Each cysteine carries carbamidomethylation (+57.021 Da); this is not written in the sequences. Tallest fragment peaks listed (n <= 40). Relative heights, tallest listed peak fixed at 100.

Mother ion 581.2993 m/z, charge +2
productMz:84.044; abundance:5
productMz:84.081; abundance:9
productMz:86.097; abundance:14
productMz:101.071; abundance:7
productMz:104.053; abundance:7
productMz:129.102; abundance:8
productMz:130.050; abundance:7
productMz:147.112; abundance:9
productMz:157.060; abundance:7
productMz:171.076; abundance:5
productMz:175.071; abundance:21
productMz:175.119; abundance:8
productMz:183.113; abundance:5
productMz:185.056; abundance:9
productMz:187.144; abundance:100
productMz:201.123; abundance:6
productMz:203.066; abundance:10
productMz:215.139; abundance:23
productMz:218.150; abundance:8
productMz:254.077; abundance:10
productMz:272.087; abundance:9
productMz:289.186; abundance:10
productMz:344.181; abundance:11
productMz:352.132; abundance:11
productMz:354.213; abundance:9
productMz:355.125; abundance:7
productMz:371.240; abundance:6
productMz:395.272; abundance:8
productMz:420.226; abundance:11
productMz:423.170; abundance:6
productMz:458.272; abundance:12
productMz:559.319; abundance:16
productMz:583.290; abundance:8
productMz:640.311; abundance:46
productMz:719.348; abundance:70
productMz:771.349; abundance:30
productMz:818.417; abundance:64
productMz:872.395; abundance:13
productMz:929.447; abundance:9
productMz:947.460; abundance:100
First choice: TIEVCTSPVR
Estimated confidence: 99%
Modified residues: only the fixed ones
Chemical formula: C48H84N14O17S
Matched intensity: 61%
Bond coverage: 7 of 9
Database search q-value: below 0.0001
From protein: Beta'-coat protein (A0A3Q0KCM5)
Protein positions: 52-61
Stretches of unproven order: T1-I2, P8-V9
Annotation: imm(E-H2O) (84.044); imm(L/I) (86.097); y1 (175.119); a2 (187.144); b2 (215.139); b3 (344.181); y3-NH3 (354.213); y3 (371.240); y4 (458.272); y5 (559.319); y6 (719.348); y7 (818.417); y8-H2O (929.447); y8 (947.460)
Further peaks fit a co-eluting peptide: DSSTMGYMAAK (2+), giving y1 (147.112); b2 (203.066); y2 (218.150); y3 (289.186); y4 (420.226); y5 (583.290); y6 (640.311); y7 (771.349); y8 (872.395)

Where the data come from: The sample derives from Schistosoma mansoni. Recorded for this sample: material: esophageal fragment of adult worm; time: adult, 45 days after mouse infection. Proteolysis: trypsin. Measured on Q Exactive HF.